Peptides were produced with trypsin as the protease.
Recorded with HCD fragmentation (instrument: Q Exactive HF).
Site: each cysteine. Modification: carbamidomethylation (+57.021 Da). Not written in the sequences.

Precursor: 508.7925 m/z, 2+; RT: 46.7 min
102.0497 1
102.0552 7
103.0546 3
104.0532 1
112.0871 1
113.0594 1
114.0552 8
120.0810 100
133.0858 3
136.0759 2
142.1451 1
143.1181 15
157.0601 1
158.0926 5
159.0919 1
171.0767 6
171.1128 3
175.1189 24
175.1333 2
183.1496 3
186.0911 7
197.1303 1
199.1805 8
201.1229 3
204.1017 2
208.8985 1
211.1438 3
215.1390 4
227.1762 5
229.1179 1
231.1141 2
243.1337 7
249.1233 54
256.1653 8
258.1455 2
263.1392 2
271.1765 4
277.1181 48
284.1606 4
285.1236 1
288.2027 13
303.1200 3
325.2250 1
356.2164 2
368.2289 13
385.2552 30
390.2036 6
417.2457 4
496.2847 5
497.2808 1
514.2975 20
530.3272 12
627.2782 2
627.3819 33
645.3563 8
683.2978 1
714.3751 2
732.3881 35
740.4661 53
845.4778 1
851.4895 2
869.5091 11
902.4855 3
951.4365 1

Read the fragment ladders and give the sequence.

The neutral mass calculated from the precursor m/z 508.7925 and charge 2+ is 1015.570 Da.

y ladder, read from the C-terminal end, beginning with water plus a proton (19.018):
y1 175.1189: +156.1011 = R
y2 288.2027: +113.0838 = L/I
y3 385.2552: +97.0525 = P
y4 514.2975: +129.0423 = E
y5 627.3819: +113.0844 = L/I
y6 740.4661: +113.0842 = L/I
y7 869.5091: +129.0430 = E
How far from the last y ion to MH+? 147.07 = F

In the b series, reading runs from the N-terminus and begins at a proton (1.007):
b2 277.1181: +276.1108 = perhaps E + F (order unknown)
b3 390.2036: +113.0855 = L/I

The sequence assigned to this spectrum is FELLEPLR, and its computed mass is 1015.570 Da. These steps cannot tell L from I.

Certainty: almost certain, 99%
Peak identities: 102.0552 E immonium; 112.0871 R-17 immonium; 120.0810 F immonium; 158.0926 y1-17; 175.1189 y1; 183.1496 int PL-28; 199.1805 int LL-28; 211.1438 int PL; 215.1390 int EL-28; 227.1762 int LL; 243.1337 int EL; 249.1233 a2; 271.1765 y2-17; 277.1181 b2; 288.2027 y2; 356.2164 int ELL; 368.2289 y3-17; 385.2552 y3; 390.2036 b3; 496.2847 y4-18; 514.2975 y4; 627.3819 y5; 740.4661 y6; 869.5091 y7